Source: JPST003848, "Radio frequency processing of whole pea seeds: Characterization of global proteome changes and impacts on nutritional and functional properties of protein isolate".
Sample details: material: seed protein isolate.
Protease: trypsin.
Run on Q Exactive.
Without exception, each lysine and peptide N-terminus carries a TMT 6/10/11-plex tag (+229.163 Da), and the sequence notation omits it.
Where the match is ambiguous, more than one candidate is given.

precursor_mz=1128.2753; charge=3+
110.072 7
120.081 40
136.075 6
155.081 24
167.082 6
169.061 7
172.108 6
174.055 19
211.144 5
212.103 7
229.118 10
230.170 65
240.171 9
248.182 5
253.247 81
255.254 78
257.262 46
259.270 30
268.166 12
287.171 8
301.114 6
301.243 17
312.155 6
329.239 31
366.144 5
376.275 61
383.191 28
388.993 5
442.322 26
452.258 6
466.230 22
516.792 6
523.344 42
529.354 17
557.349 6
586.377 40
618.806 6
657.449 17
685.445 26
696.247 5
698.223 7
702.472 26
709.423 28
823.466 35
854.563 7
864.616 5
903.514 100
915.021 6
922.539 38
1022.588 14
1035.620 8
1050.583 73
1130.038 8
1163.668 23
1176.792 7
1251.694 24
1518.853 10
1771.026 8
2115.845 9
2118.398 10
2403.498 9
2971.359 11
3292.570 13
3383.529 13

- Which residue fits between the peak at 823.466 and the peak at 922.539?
  Observed 99.073, residue mass 99.068, matched to valine (V).

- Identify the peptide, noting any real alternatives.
  1. VLSGVW(+31.99)FLSTGGVEGNPGIDTIVNWFK - 90%

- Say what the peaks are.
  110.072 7 unknown
120.081 40 imm F
136.075 6 unknown
155.081 24 PG internal
167.082 6 unknown
169.061 7 unknown
172.108 6 unknown
174.055 19 unknown
211.144 5 unknown
212.103 7 NP internal
229.118 10 VE internal
230.170 65 intact tag
240.171 9 unknown
248.182 5 unknown
253.247 81 unknown
255.254 78 unknown
257.262 46 unknown
259.270 30 unknown
268.166 12 PGI internal
287.171 8 unknown
301.114 6 EGN internal
301.243 17 a1
312.155 6 unknown
329.239 31 b1
366.144 5 W(+31.99)F internal
376.275 61 y1
383.191 28 PGID internal
388.993 5 unknown
442.322 26 b2
452.258 6 unknown
466.230 22 unknown
516.792 6 unknown
523.344 42 y2
529.354 17 b3
557.349 6 unknown
586.377 40 b4
618.806 6 unknown
657.449 17 a5
685.445 26 b5
696.247 5 unknown
698.223 7 unknown
702.472 26 unknown
709.423 28 y3
823.466 35 y4
854.563 7 unknown
864.616 5 unknown
903.514 100 b6
915.021 6 unknown
922.539 38 y5
1022.588 14 a7
1035.620 8 y6
1050.583 73 b7
1130.038 8 unknown
1163.668 23 b8
1176.792 7 unknown
1251.694 24 y8
1518.853 10 y11
1771.026 8 unknown
2115.845 9 unknown
2118.398 10 unknown
2403.498 9 unknown
2971.359 11 unknown
3292.570 13 unknown
3383.529 13 unknown

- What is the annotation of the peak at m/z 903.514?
  The peak at m/z 903.514 is b6: the first 6 residues (VLSGVW), charge 1+.